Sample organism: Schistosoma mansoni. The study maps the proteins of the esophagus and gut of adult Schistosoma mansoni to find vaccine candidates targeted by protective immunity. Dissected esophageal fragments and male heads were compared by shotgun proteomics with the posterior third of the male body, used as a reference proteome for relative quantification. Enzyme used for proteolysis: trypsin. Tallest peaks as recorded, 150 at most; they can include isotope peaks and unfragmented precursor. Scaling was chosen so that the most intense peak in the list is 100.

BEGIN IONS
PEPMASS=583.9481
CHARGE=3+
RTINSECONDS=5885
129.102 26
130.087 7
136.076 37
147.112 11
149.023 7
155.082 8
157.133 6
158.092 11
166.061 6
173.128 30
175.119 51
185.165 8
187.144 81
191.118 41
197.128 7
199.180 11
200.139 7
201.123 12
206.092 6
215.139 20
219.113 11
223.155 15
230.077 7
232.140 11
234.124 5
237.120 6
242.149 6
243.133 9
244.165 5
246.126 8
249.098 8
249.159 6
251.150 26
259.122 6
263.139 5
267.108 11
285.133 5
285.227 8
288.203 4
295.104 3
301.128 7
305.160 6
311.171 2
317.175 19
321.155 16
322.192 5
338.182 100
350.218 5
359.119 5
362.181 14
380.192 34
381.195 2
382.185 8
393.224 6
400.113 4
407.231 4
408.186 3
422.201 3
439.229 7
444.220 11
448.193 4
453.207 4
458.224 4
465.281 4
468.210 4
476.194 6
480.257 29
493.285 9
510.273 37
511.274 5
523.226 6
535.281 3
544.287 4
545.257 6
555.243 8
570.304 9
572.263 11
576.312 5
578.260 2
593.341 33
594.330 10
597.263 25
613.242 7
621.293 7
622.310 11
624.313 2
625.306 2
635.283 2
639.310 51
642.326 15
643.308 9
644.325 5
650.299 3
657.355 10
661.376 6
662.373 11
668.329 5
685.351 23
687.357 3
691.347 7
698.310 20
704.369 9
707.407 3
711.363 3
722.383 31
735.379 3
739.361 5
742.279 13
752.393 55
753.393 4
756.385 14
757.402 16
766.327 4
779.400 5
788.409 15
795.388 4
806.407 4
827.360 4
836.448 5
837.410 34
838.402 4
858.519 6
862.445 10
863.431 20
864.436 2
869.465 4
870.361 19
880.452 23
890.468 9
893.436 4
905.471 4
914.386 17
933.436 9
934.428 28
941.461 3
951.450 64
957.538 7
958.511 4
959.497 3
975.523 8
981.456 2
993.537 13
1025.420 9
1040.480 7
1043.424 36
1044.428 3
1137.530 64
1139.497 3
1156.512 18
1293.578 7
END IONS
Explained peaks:
- y1, 175.12
- y2, 338.18
- y3, 453.21
- y5, 597.26
- y6, 698.31
- y7, 827.36
- y8, 914.39
- y9, 1043.42
- y10, 1156.51
- y11, 1293.58
- b2, 215.14
- b5, 594.33
- b6, 707.41
- b7, 836.45
- y1-NH3, 158.09
- y2-NH3, 321.16
- y9-H2O, 1025.42
- b2-H2O, 197.13
- b5-H2O, 576.31
- b8-H2O, 905.47
- a2, 187.14
- int. LEH-H2O, 362.18
- int. LEH, 380.19
- imm(Y), 136.08
- int. LEH M+1, 381.20
- y9 M+1, 1044.43
Proposed peptide: TLLEHIESETSGDYR (prob. 0.99)
Modifications: none
Elemental formula: C74H116N20O29
Mass error: +0.4 ppm
Backbone bonds with an ion: 11 of 14
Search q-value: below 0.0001
Neutral mass: 1748.822 Da
Stretches of unproven order: T1-L2, L3-E4, S11-G12
Apparently also in the isolation window: AKEENIALQLEATYR (3+, m/z 583.64): b2 200.14, y3 439.23, b4 458.22, b5 572.26, y5 639.31, b6 685.35, y6 752.39, b7 756.39, y7 880.45, y8 993.54